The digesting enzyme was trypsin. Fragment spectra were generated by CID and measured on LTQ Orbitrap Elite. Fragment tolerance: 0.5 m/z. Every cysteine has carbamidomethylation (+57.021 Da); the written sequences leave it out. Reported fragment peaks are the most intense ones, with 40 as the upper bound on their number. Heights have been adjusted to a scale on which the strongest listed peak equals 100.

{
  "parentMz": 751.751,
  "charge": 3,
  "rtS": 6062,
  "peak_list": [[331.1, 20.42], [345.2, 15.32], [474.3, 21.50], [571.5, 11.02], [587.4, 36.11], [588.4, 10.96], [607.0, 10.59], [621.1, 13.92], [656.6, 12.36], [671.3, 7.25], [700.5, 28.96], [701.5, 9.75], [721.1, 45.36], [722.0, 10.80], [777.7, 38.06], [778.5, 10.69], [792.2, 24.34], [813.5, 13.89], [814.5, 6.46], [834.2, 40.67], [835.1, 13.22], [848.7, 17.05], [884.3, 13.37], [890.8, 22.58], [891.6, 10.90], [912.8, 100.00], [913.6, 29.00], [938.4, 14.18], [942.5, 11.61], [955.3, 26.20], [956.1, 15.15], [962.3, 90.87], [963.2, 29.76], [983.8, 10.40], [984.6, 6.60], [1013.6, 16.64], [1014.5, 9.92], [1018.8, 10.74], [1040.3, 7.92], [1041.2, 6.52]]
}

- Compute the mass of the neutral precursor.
  From (m/z − 1.00728) × 3 we get 2252.231 Da.

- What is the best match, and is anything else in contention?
  CGIVGAIAQRDVAEILLEGLR (very high, 98%)

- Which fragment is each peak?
  331.1 -> b3, 345.2 -> y3, 474.3 -> y4, 571.5 -> b11^2, 587.4 -> y5, 588.4 -> y5 iso1, 621.1 -> b12^2, 656.6 -> b13^2, 671.3 -> b7, 700.5 -> y6, 701.5 -> y6 iso1, 721.1 -> b14^2, 777.7 -> b15^2, 792.2 -> y14^2, 813.5 -> y7, 814.5 -> y7 iso1, 834.2 -> b16^2, 848.7 -> y15^2, 884.3 -> y16^2, 890.8 -> b17^2, 912.8 -> y17^2, 942.5 -> y8, 955.3 -> b18^2, 962.3 -> y18^2, 983.8 -> b19^2, 1013.6 -> y9, 1014.5 -> y9 iso1, 1018.8 -> y19^2, 1040.3 -> b20^2